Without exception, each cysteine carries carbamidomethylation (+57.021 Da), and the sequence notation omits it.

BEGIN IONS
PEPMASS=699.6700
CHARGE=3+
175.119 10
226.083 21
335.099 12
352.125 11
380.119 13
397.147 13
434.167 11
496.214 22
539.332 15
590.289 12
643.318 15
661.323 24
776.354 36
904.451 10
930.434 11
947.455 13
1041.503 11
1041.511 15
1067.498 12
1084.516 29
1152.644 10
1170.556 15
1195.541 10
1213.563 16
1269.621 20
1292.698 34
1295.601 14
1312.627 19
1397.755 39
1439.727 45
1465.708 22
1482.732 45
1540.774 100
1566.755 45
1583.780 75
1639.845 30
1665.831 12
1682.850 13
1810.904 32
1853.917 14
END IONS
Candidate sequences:
- ENGNVTGIVEHK[+43.0058]DASEAQR - highly likely, 90%
Mods: carbamylation on K12; Formula: C84H137N29O34; Calculated monoisotopic mass: 2095.9883 Da; Matched intensity: 54%; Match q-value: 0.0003; Observed mass: 2095.988 Da; Residues whose order the peaks leave open: E1-N2, G3-N4, G7-I8, S15-Q18
Ion assignments: y1 +R (175.119); y5 (590.289); y6 +A (661.323); y7 +D (776.354); y8 +K[+43.0058] (947.455); y9 +H (1084.516); y10 +E (1213.563); y11 +V (1312.627); y13 +GI (1482.732); y14 +T (1583.780); y15 +V (1682.850); y17 +GN (1853.917); y6-H2O (643.318); y8-NH3 (930.434); y9-NH3 (1067.498); y10-H2O (1195.541); y11-NH3 (1295.601); y13-NH3 (1465.708); y14-NH3 (1566.755); y15-NH3 (1665.831); b2-H2O (226.083); b4-H2O (397.147); b5-H2O (496.214)

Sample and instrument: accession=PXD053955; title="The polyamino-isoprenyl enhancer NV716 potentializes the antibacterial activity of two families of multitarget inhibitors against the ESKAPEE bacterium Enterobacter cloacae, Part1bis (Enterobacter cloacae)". The sample is from Enterobacter cloacae. The sample: strain: ATCC 23355; material: cell lysate; extract: streptavidin enrichment of click-labelled proteins. Digestion was done with trypsin. The spectra were recorded on Q Exactive Plus. The software merged each recognised isotope cluster into one peak at charge 1.